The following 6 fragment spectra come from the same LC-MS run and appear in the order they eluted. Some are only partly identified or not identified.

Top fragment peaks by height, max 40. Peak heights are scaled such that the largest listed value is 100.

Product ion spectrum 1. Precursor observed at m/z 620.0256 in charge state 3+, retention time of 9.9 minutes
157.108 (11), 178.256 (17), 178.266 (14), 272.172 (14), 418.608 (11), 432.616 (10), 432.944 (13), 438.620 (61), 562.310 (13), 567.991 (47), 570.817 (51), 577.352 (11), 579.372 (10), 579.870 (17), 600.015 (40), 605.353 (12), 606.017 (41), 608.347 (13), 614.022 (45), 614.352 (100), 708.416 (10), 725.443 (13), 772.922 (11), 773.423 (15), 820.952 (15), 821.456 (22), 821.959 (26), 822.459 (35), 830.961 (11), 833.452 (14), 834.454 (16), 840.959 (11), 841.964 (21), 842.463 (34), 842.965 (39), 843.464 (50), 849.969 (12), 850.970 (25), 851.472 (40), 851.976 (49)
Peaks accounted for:
y1-18 157.108
y2 272.172
parent-18^3+ 614.022
parent-17^3+ 614.352
y6-17 708.416
y6 725.443
b13^2+ 842.463
b13^2+ 13C 842.965
b13^2+ 13C2 843.464
Suggested sequence: ESAAADK[TMTpro]RPTVRPR (prob. 0.50) or other (prob. 0.50)

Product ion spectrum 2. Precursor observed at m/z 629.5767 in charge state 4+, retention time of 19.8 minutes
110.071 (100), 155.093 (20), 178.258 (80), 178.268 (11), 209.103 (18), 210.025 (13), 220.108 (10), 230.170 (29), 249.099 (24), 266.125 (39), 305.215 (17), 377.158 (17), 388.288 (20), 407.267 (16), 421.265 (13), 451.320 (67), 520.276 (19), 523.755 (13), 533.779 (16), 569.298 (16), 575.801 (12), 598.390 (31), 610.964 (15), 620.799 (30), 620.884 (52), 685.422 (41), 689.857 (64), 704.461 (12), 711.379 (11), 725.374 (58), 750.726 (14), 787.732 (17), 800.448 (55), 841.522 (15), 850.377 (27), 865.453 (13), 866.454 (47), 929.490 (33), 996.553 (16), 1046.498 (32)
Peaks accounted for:
imm. H 110.071
internal AH 209.103
b2-17 249.099
b2 266.125
intact tag 305.215
b3-18 377.158
y1 451.320
y6^2+ 533.779
y7^2+ 569.298
b7^2+ 575.801
y2 598.390
b13^3+ 610.964
y3 685.422
b9^2+ 689.857
b10^2+ 725.374
y14^3+ 750.726
y4 800.448
y5 929.490
Suggested sequence: HQEHK[TMTpro]GEIDAHEDSFK[TMTpro] (prob. 0.99)

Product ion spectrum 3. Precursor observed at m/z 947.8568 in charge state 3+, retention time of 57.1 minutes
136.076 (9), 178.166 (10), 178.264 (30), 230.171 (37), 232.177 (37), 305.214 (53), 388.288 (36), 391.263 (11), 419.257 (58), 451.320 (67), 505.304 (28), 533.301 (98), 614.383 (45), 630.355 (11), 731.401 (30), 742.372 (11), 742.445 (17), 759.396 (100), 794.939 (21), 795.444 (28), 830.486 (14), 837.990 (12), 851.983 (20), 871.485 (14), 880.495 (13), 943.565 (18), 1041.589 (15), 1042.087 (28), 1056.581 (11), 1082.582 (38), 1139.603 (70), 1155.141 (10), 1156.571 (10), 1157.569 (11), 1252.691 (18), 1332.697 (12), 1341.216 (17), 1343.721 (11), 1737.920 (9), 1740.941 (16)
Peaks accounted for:
imm. Y 136.076
intact tag 305.214
a1 391.263
b1 419.257
y1 451.320
a2 505.304
b2 533.301
y2 614.383
b3 630.355
a4 731.401
b4-17 742.372
y3 742.445
b4 759.396
b8^2+ 794.939
b8^2+ 13C 795.444
internal PWNK[TMTpro] 830.486
y4 871.485
internal PWNK[TMTpro]L 943.565
y12^2+ 1041.589
y12^2+ 13C 1042.087
internal PEPWNK[TMTpro] 1056.581
y6 1082.582
y7 1139.603
b7 1156.571
b7 13C 1157.569
y8 1252.691
Suggested sequence: [TMTpro]-NNPEPWNK[TMTpro]LGPNEQYK[TMTpro] with an M+1 precursor (prob. 0.95)

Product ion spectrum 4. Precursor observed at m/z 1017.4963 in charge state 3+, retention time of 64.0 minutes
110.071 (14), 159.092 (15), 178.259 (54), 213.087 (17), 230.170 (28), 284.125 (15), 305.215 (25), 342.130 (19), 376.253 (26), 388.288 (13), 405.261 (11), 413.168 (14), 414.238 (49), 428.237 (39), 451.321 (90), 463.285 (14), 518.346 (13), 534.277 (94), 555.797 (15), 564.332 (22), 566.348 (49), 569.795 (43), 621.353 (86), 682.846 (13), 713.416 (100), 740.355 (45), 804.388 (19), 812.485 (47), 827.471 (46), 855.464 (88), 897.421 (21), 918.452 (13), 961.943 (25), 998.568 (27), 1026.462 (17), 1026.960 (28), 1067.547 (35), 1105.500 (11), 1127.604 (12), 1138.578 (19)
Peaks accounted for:
imm. H 110.071
imm. W 159.092
internal PD 213.087
internal PDA 284.125
intact tag 305.215
internal PED 342.130
b1 376.253
internal DAPE 413.168
b6^2+ 428.237
y1 451.321
b2 463.285
b8^2+ 534.277
y6-17^2+ 555.797
b3 564.332
y2 566.348
b9^2+ 569.795
b4 621.353
b11^2+ 682.846
y3 713.416
b12^2+ 740.355
b14^2+ 804.388
y4 812.485
a6 827.471
b6 855.464
b16^2+ 897.421
b17^2+ 961.943
y5 998.568
b18^2+ 1026.462
b18^2+ 13C 1026.960
b8 1067.547
y6 1127.604
b9 1138.578
Suggested sequence: [TMTpro]-ASTGPHPDAPEDAGADEEWVFDK[TMTpro] with an M+1 precursor (prob. 0.99)

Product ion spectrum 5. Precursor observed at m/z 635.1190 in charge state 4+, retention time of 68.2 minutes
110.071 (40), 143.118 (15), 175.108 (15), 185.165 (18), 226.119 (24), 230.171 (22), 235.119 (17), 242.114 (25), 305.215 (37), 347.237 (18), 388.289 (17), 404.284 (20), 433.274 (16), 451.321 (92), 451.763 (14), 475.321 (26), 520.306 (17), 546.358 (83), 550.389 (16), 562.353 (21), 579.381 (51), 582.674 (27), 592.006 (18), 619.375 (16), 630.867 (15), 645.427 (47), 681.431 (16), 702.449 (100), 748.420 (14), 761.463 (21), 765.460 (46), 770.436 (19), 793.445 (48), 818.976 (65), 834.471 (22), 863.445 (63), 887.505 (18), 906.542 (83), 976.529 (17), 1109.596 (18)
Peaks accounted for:
imm. H 110.071
internal PQ 226.119
intact tag 305.215
b1 404.284
y1 451.321
b2 475.321
b3 546.358
y2 550.389
b4 645.427
y3 681.431
b5 702.449
y5 906.542
Suggested sequence: [TMTpro]-VAAVGPAGAGEPVHLPQMVK[TMTpro] with an M+1 precursor (prob. 0.90)

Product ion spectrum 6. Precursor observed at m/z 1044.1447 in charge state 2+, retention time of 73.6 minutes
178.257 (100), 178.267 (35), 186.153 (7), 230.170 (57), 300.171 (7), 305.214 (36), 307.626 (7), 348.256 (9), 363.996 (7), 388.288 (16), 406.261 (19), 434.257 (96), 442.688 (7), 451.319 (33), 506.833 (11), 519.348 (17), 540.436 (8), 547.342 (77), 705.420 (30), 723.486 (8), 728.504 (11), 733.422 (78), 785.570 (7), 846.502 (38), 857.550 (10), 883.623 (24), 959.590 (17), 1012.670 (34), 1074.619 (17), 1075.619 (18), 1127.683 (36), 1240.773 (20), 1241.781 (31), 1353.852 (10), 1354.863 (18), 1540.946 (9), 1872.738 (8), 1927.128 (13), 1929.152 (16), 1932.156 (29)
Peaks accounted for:
internal LW 300.171
intact tag 305.214
a1 406.261
b1 434.257
y1 451.319
a2 519.348
b2 547.342
a3 705.420
b3 733.422
b4 846.502
y2 883.623
b5 959.590
y3 1012.670
b6 1074.619
b6 13C 1075.619
y4 1127.683
y5 1240.773
y5 13C 1241.781
y6 1353.852
y6 13C 1354.863
Suggested sequence: [TMTpro]-ELWIIDEK[TMTpro]K[TMTpro] with an M+1 precursor (prob. 0.99)

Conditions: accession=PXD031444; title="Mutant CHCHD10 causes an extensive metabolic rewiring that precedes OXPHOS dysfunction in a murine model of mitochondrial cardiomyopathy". The sample under study is from Mus musculus. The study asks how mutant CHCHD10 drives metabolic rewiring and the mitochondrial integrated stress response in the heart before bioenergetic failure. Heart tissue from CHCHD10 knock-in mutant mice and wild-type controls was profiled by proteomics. The sample: material: heart. Proteins were digested with trypsin. Instrument = Orbitrap Fusion Lumos; fragmentation = HCD.